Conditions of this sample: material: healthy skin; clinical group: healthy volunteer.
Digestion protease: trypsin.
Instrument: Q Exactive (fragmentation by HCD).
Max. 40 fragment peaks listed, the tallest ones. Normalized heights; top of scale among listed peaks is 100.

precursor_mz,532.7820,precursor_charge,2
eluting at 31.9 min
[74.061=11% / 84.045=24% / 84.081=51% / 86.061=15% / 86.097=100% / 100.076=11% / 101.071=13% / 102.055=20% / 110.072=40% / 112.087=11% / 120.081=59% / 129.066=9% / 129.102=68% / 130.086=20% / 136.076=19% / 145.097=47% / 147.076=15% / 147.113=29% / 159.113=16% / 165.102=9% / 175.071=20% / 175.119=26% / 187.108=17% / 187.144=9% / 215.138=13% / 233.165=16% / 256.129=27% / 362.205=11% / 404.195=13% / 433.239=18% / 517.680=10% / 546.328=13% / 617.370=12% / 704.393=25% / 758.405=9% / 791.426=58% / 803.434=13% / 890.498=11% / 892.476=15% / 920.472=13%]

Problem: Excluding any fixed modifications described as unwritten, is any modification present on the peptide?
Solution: Modifications to report: none.

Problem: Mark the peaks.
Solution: 74.061: imm T, 84.081: imm K-NH3, 86.097: imm L/I, 129.102: y(1)-H2O, 130.086: y(1)-NH3, 147.076: a(2), 147.113: y(1), 175.071: b(2), 256.129: b(3)-H2O, 362.205: y(3), 433.239: y(4), 546.328: y(5), 617.370: y(6), 704.393: y(7), 791.426: y(8), 890.498: y(9)

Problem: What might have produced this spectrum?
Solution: SSVSSALANTK - 99%

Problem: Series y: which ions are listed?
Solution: y1, y3, y4, y5, y6, y7, y8 and y9.

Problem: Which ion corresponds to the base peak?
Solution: That's imm L/I at m/z 86.097, in other words the immonium ion of leucine or isoleucine.

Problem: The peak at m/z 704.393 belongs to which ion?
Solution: The identity of the m/z 704.393 peak is y(7): the last 7 residues (SALANTK), charge 1+.

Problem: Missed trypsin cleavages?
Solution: Missed sites: 0.